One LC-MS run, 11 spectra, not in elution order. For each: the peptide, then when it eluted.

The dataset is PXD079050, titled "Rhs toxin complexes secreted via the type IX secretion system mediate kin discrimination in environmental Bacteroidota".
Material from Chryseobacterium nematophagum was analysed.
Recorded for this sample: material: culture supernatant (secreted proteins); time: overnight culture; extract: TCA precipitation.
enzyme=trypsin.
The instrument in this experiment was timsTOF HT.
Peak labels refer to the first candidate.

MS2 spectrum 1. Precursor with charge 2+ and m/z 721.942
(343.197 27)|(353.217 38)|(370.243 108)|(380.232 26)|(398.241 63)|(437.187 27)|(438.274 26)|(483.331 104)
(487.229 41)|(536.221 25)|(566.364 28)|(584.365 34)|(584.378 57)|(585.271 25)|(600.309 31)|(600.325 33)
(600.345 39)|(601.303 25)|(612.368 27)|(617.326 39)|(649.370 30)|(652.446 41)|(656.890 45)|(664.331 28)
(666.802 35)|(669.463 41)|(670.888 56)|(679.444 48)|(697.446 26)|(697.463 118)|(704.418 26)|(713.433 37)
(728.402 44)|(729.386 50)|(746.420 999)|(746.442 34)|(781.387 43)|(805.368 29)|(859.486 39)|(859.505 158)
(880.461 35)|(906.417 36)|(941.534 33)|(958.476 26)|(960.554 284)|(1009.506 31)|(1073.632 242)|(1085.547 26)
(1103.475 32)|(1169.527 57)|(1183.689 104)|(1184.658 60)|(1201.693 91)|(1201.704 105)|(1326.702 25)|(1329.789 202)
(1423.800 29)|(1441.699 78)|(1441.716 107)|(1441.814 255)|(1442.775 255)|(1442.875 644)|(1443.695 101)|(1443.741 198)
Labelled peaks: 649.370 y5, 746.420 y6, 859.505 y7, 960.554 y8, 1073.632 y9, 1201.693 y10, 1329.789 y11, 370.243 b3, 483.331 b4, 584.378 b5, 697.463 b6, 1183.689 b10, 729.386 y6-NH3, 1184.658 y10-NH3, 656.890 y11-NH3^2, 353.217 b3-NH3, 566.364 b5-H2O, 679.444 b6-H2O, 669.463 a6, 713.433 p-NH3^2, 1442.875 p, 343.197 int. QLT, 487.229 int. PFNQ
Putative peptide: IKQLTIPFNQLK
Conf.: 99%
Eluted at 40.6 min

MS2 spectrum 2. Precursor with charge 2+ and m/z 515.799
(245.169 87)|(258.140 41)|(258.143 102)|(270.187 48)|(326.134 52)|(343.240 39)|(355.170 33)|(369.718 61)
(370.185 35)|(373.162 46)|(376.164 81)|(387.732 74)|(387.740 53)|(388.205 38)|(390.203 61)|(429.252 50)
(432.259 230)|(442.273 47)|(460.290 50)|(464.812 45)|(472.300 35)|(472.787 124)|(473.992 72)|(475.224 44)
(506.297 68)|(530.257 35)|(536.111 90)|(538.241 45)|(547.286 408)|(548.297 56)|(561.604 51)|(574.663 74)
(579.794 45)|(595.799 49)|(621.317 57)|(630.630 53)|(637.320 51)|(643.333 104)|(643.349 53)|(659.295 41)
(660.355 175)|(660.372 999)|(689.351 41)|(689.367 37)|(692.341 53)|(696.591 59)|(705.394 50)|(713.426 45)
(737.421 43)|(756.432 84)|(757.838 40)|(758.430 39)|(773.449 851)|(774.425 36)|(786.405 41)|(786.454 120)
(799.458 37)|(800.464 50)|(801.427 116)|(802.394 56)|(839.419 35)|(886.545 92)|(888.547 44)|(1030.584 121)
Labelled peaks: 432.259 y3, 547.286 y4, 660.372 y5, 773.449 y6, 886.545 y7, 258.143 b3, 530.257 y4-NH3, 643.349 y5-NH3, 756.432 y6-NH3
Putative peptide: SGIILDKER
Conf.: 99%
Eluted at 23.2 min

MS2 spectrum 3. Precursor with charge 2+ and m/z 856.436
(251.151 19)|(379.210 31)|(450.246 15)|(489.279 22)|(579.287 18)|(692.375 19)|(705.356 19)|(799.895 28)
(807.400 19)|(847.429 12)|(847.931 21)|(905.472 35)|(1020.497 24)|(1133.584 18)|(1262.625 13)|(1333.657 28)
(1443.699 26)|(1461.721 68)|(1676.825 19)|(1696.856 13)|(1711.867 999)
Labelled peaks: 489.279 y4, 705.356 y6, 905.472 y8, 1020.497 y9, 1133.584 y10, 1262.625 y11, 1333.657 y12, 1461.721 y13, 799.895 y14^2, 251.151 b2, 379.210 b3, 450.246 b4, 579.287 b5, 692.375 b6, 807.400 b7, 1443.699 y13-H2O, 847.429 p-H2O^2, 847.931 p-NH3^2, 1711.867 p
Putative peptide: LHQAELDSITDEGKR
Conf.: 99%
Eluted at 25.7 min

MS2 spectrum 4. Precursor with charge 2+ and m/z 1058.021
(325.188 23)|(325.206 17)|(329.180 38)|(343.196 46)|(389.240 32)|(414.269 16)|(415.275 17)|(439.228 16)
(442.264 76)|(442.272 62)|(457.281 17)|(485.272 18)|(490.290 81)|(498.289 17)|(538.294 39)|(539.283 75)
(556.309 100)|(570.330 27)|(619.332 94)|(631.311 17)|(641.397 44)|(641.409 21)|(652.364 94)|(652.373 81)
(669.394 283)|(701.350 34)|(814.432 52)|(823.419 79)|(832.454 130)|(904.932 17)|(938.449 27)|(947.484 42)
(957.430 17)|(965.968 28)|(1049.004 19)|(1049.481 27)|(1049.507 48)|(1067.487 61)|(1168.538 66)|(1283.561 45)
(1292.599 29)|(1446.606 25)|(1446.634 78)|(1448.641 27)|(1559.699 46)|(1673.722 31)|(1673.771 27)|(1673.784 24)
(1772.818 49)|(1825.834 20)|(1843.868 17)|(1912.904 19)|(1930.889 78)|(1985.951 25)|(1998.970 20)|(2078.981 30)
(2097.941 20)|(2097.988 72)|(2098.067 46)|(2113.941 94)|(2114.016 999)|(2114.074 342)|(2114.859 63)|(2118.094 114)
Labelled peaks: 389.240 y3, 490.290 y4, 619.332 y5, 823.419 y7, 938.449 y8, 1067.487 y9, 1168.538 y10, 1283.561 y11, 1446.634 y12, 1559.699 y13, 1673.771 y14, 1772.818 y15, 1843.868 y16, 1930.889 y17, 343.196 b4, 442.264 b5, 556.309 b6, 669.394 b7, 832.454 b8, 947.484 b9, 1292.599 b12, 1049.481 y9-H2O, 1825.834 y16-H2O, 1912.904 y17-H2O, 957.430 y17-NH3^2, 325.188 b4-H2O, 538.294 b6-H2O, 539.283 b6-NH3, 652.364 b7-NH3, 414.269 a5, 641.397 a7, 1049.004 p-H2O^2, 1049.507 p-NH3^2
Putative peptide: AISAVNLYDTEDGFETEIK
Conf.: 99%
Eluted at 47.3 min

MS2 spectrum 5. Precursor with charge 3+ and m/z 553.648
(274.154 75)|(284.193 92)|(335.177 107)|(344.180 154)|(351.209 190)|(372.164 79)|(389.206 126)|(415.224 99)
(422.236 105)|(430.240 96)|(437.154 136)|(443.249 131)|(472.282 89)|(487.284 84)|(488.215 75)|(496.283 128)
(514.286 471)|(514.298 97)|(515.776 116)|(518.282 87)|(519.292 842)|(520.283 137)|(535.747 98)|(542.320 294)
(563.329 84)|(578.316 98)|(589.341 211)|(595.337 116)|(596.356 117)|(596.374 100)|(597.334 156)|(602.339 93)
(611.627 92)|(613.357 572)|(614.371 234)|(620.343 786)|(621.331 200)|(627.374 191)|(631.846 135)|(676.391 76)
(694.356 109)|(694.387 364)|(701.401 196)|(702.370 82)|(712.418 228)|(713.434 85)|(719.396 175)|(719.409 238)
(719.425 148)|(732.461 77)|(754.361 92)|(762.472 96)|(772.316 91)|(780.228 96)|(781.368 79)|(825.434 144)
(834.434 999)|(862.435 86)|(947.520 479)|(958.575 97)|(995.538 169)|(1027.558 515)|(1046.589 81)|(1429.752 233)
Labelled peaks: 351.209 y3, 422.236 y4, 519.292 y5, 620.343 y6, 719.409 y7, 834.434 y8, 947.520 y9, 1046.589 y10, 542.320 b5, 613.357 b6, 712.418 b7, 602.339 y6-H2O, 701.401 y7-H2O, 595.337 b6-H2O, 344.180 int. TEL, 443.249 int. VTEL
Putative peptide: VVTELAVLDVTPAGFK
Conf.: 99%
Eluted at 54.9 min

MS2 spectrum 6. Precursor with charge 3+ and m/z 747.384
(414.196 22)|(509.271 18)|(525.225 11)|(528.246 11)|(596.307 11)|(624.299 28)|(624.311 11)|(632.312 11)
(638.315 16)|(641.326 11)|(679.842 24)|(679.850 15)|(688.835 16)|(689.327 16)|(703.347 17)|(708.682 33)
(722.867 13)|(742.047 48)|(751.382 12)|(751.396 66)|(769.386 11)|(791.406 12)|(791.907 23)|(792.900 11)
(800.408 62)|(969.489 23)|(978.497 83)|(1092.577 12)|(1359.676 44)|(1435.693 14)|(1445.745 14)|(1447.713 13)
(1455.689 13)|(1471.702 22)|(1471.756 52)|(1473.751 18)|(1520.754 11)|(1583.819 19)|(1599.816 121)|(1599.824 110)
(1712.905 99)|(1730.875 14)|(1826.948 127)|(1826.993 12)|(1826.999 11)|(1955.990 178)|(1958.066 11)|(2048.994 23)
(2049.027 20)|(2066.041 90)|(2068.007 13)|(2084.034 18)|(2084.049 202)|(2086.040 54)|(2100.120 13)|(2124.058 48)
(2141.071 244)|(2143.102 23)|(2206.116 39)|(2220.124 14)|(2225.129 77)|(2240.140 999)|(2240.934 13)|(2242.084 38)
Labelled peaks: 509.271 y4, 638.315 y5, 751.396 y6, 1092.577 y9, 679.842 y11^2, 1471.756 y12, 1599.816 y13, 800.408 y13^2, 1712.905 y14, 1826.948 y15, 1955.990 y16, 978.497 y16^2, 2084.034 y17, 2141.071 y18, 414.196 b4, 528.246 b5, 641.326 b6, 769.386 b7, 688.835 b12^2, 791.406 y13-H2O^2, 791.907 y13-NH3^2, 969.489 y16-H2O^2, 2066.041 y17-H2O, 2124.058 y18-NH3, 624.299 b6-NH3, 751.382 b7-H2O, 792.900 b14-H2O^2, 2240.140 p
Putative peptide: VGQENIQIHENNLLEYAQK
Conf.: 99%
Eluted at 38.3 min

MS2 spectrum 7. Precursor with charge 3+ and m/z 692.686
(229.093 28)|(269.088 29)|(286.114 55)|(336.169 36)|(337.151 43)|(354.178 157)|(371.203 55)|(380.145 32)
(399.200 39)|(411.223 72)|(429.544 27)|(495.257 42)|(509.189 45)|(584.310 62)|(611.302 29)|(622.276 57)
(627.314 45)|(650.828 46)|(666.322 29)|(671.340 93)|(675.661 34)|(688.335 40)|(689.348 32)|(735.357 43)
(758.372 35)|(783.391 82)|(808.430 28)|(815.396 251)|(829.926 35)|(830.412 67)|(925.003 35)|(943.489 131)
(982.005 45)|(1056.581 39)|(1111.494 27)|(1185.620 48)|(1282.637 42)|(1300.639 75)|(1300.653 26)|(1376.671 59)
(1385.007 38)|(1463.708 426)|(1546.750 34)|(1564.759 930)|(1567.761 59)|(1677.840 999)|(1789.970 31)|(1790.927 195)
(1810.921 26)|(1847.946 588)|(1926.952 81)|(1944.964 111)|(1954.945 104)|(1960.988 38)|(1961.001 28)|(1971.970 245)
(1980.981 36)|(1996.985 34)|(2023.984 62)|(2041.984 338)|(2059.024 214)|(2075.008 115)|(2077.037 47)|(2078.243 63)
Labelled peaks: 411.223 y3, 671.340 y5, 758.372 y6, 815.396 y7, 943.489 y8, 1056.581 y9, 1185.620 y10, 1300.639 y11, 650.828 y11^2, 1463.708 y12, 1564.759 y13, 1677.840 y14, 1790.927 y15, 1847.946 y16, 229.093 b2, 286.114 b3, 399.200 b4, 584.310 y10-H2O^2, 1282.637 y11-H2O, 1546.750 y13-H2O, 830.412 y14-H2O^2, 1944.964 y17-NH3, 269.088 b3-NH3, 495.257 b5-NH3, 1300.653 b12-H2O, 371.203 a4, 380.145 int. TYD, 509.189 int. TYDE
Putative peptide: NNGLLTYDEIKGSPYYTK
Conf.: 99%
Eluted at 37.9 min

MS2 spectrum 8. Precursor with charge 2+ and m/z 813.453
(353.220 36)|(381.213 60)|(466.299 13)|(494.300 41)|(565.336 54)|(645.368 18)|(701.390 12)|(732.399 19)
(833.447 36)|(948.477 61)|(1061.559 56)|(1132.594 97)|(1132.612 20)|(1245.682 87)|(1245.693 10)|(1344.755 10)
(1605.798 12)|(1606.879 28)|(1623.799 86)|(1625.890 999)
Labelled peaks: 645.368 y6, 732.399 y7, 833.447 y8, 948.477 y9, 1061.559 y10, 1132.594 y11, 1245.682 y12, 1344.755 y13, 701.390 y14^2, 381.213 b4, 494.300 b5, 565.336 b6, 353.220 a4, 1625.890 p
Putative peptide: [-17.0265]-QIGVIALDTSGKEVGR
Conf.: 99%
Eluted at 45.6 min

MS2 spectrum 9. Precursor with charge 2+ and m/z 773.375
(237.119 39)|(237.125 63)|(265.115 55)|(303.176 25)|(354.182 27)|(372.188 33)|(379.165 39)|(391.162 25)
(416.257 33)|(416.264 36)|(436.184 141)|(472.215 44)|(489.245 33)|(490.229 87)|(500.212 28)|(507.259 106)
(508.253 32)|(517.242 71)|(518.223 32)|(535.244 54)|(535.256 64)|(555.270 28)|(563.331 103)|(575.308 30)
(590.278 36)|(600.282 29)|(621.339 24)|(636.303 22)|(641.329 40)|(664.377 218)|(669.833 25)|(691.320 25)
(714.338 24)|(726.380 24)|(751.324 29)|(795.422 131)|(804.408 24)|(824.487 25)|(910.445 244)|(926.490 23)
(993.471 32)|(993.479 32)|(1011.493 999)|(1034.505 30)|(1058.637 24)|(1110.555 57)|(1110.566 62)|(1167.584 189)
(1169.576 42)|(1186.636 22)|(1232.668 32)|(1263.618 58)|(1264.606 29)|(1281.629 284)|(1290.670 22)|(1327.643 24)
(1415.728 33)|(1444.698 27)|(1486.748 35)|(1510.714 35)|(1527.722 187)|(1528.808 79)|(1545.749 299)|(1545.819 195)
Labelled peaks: 303.176 y2, 416.264 y3, 563.331 y4, 664.377 y5, 795.422 y6, 910.445 y7, 1011.493 y8, 1110.566 y9, 1167.584 y10, 1281.629 y11, 641.329 y11^2, 1444.698 y12, 265.115 b2, 379.165 b3, 436.184 b4, 535.256 b5, 636.303 b6, 751.324 b7, 993.479 y8-H2O, 1263.618 y11-H2O, 1264.606 y11-NH3, 714.338 y12-NH3^2, 517.242 b5-H2O, 518.223 b5-NH3, 237.125 a2, 507.259 a5, 1545.749 p, 372.188 int. NGVT
Putative peptide: TYNGVTDMTFLQR
Conf.: 99%
Eluted at 42.2 min

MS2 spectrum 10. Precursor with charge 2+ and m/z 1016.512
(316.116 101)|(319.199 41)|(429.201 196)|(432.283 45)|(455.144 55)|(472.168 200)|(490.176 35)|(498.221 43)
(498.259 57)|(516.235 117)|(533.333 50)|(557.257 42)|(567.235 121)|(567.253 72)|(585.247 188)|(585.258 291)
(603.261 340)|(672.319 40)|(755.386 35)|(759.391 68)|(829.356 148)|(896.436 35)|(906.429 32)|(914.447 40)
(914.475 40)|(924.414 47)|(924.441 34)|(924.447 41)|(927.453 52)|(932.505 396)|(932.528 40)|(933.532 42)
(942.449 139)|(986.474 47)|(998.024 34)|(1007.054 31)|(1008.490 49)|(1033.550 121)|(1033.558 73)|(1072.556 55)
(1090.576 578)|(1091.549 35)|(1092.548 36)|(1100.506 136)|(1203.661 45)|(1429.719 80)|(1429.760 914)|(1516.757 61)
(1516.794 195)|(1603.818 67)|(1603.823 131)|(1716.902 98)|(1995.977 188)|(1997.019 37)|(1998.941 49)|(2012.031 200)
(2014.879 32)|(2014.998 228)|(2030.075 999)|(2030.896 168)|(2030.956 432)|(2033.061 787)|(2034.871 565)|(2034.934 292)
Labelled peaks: 319.199 y3, 432.283 y4, 533.333 y5, 932.505 y9, 1033.550 y10, 1090.576 y11, 1203.661 y12, 1429.760 y14, 1516.794 y15, 1603.818 y16, 1716.902 y17, 316.116 b3, 429.201 b4, 516.235 b5, 603.261 b6, 829.356 b8, 942.449 b9, 1100.506 b11, 1072.556 y11-H2O, 914.475 y18-H2O^2, 498.221 b5-H2O, 585.247 b6-H2O, 924.441 b9-H2O, 914.447 a9, 498.259 int. PEIGT
Putative peptide: ADEISSPEIGTPNSTTLTAK
Conf.: 99%
Eluted at 35.9 min

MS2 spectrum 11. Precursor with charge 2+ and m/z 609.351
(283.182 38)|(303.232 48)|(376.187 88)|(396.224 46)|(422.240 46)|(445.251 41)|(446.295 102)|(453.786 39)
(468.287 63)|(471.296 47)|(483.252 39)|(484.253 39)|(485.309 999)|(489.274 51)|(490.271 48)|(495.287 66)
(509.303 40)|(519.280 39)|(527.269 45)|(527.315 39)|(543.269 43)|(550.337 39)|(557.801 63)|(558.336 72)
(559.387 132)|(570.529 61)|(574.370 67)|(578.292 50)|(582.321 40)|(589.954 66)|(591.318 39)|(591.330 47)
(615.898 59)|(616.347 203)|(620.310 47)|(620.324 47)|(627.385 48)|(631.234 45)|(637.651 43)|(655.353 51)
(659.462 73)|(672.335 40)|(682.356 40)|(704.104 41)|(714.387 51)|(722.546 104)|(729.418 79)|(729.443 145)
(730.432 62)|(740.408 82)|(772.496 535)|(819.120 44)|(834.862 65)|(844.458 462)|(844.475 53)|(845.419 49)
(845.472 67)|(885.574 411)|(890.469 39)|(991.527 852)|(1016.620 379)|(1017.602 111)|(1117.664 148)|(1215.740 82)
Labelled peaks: 485.309 y4, 616.347 y5, 729.443 y6, 844.458 y7, 991.527 y8, 489.274 b4, 468.287 y4-NH3, 376.187 int. LFD
Putative peptide: LLFDLMPQLK
Conf.: 99%
Further peaks fit a co-eluting peptide: VTMLNVLSVLK [z=2] - 445.251 b4, 446.295 y4, 772.496 y7, 885.574 y8, 1016.620 y9, 1117.664 y10
Eluted at 60.3 min